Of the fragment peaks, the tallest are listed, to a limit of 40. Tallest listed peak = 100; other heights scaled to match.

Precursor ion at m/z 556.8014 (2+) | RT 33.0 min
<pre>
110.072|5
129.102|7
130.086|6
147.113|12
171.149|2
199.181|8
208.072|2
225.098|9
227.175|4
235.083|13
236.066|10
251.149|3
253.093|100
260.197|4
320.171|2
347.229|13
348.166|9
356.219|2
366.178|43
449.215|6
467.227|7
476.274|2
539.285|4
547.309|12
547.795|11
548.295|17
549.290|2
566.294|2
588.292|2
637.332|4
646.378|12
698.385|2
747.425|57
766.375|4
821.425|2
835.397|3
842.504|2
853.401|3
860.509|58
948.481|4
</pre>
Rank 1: DHLTVAESLK, probability 99%
Mods: none; Elemental formula: C48H81N13O17; Precursor mass error: +0.8 ppm; Explained intensity: 88%; Source protein: RCC1 and BTB domain-containing protein 2 (RCBTB2, O95199); Protein positions: 376-385; Species: Homo sapiens; Observed mass: 1111.588 Da
Peak assignments: imm. H 110.072, y1-H2O 129.102, y1-NH3 130.086, y1 147.113, a2 225.098, b2-H2O 235.083, int(HL) 251.149, b2 253.093, y2 260.197, y3 347.229, b3-H2O 348.166, b3 366.178, b4-H2O 449.215, b4 467.227, y4 476.274, y5 547.309, p-H2O++ 547.795, b5 566.294, b6 637.332, y6 646.378, y7 747.425, b7 766.375, b8-H2O 835.397, y8-H2O 842.504, b8 853.401, y8 860.509, b9-H2O 948.481

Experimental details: Source organism: Homo sapiens. The peptide ions were fragmented by HCD.